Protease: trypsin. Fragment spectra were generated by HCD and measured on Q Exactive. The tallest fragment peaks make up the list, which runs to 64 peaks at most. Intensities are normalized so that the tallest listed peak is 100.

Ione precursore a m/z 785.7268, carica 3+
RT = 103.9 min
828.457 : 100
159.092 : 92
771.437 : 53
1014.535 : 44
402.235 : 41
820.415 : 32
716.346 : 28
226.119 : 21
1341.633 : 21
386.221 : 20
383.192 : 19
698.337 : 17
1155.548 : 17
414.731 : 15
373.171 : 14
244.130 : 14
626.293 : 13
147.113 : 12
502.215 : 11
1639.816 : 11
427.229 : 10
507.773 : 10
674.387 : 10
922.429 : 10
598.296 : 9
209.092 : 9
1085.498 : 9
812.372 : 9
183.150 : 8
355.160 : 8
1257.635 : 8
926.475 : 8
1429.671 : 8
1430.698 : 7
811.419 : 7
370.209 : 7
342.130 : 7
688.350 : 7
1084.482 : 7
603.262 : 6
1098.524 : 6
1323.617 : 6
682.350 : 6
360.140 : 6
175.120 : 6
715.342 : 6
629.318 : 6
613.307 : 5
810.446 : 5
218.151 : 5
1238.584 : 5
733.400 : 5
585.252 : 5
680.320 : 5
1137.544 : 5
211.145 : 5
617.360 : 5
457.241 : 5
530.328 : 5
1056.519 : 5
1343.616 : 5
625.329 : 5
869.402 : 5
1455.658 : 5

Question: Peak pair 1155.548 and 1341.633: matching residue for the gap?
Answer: Taking the difference yields 186.085, in agreement with tryptophan (W), residue mass 186.079.

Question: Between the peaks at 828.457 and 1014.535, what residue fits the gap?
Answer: Peak-to-peak difference 186.078; matches tryptophan (W), residue mass 186.079.

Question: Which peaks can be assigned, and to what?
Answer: 147.113 -> y1 +K, 218.151 -> y2 +A, 402.235 -> y4 +PS, 530.328 -> y5 +K, 617.360 -> y6 +S, 674.387 -> y7 +G, 771.437 -> y8 +P, 386.221 -> y8++, 828.457 -> y9 +G, 414.731 -> y9++, 1014.535 -> y10 +W, 507.773 -> y10++, 1257.635 -> y12 +GW, 629.318 -> y12++, 1429.671 -> y14 +GD, 715.342 -> y14++, 1639.816 -> y16 +PL, 820.415 -> y16++, 1056.519 -> y20++, 244.130 -> b2 +DK, 373.171 -> b3 +E, 502.215 -> b4 +E, 603.262 -> b5 +T, 716.346 -> b6 +L, 926.475 -> b8 +PL, 1098.524 -> b10 +GD, 1155.548 -> b11 +G, 1341.633 -> b12 +W, 810.446 -> y9-H2O, 811.419 -> y9-NH3, 226.119 -> b2-H2O, 355.160 -> b3-H2O, 585.252 -> b5-H2O, 698.337 -> b6-H2O, 1137.544 -> b11-H2O, 1323.617 -> b12-H2O, 688.350 -> a6, 183.150 -> int LP-CO, 211.145 -> int LP, 342.130 -> int EET-H2O, 360.140 -> int EET, 370.209 -> int PGSK, 383.192 -> int PLGD, 626.293 -> int PLGDGW, 159.092 -> imm. W

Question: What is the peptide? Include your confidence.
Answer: DKEETLPLGDGWWGPGSKPSAK, probability 99%